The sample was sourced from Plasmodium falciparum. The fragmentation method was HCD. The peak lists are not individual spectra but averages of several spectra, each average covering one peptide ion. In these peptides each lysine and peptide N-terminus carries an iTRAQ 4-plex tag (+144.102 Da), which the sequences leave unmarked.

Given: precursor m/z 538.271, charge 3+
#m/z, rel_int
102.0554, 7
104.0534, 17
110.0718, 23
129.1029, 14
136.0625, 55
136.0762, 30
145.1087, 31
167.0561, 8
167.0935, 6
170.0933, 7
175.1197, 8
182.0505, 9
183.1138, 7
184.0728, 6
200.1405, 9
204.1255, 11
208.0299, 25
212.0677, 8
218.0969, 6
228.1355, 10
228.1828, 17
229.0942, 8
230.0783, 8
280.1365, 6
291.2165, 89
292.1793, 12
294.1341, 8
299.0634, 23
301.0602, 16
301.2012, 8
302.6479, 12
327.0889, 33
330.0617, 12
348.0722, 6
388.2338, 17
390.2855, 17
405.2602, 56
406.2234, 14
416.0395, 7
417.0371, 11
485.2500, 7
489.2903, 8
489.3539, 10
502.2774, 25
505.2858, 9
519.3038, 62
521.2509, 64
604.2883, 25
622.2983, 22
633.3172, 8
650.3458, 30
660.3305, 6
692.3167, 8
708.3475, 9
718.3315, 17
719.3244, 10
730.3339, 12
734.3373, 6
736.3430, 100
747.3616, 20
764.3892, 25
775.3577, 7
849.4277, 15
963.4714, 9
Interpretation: FNDTNINMNNK, 0.99
Modifications: only the fixed ones | Matched intensity: 58% | Stretches of unproven order: none
Labelled peaks: 104.05 M immonium, 145.11 intact tag, 200.14 internal-NI-CO, 228.14 internal-NI, 229.09 internal-NN, 230.08 internal-ND, 291.22 y1, 292.18 b1, 388.23 y2-NH3, 405.26 y2, 406.22 b2, 502.28 y3-NH3, 519.30 y3, 521.25 b3, 622.30 b4, 633.32 y4-NH3, 650.35 y4, 708.35 a5, 718.33 b5-H2O, 719.32 b5-H2O iso1, 736.34 b5, 747.36 y5-NH3, 764.39 y5, 849.43 b6, 963.47 b7